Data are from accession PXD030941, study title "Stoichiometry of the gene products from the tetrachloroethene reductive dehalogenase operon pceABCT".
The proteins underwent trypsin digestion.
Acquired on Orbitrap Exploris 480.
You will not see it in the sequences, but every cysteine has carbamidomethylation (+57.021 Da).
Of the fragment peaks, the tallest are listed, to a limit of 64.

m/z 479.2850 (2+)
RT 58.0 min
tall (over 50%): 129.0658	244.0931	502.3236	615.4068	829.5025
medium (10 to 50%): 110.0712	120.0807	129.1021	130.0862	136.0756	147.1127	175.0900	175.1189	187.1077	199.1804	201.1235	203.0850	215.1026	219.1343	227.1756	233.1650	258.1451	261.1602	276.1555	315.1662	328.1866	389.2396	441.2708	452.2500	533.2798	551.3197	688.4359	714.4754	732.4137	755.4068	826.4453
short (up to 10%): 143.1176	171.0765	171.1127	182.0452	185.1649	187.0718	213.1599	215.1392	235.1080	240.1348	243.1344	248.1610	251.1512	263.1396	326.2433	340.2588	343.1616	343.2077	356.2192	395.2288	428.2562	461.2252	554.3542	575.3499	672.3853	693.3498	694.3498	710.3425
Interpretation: GADVIILEK 75%; alternatively GADVLLLEK 20%
Mass alone cannot separate the I and L versions.
Observed mass: 956.555 Da
Labelled peaks under the best match: y5 (615.41) | y7 (829.50) | b2 (129.07) | y4 (502.32) | b3 (244.09) | y3 (389.24) | y6 (714.48) | int. DVI (328.19) | int. DV-CO (187.11) | y1 (147.11) | y2 (276.16) | y1-H2O (129.10) | int. DVII (441.27) | y2-H2O (258.15) | int. II (227.18) | int. II-CO (199.18) | b6-H2O (551.32) | int. DV (215.10) | a4 (315.17) | y1-NH3 (130.09) | int. LE (243.13) | int. VI (213.16) | int. VI-CO (185.16) | int. LE-CO (215.14) | int. IIL (340.26) | b4 (343.16) | int. VII (326.24) | int. AD (187.07) | int. ILE (356.22)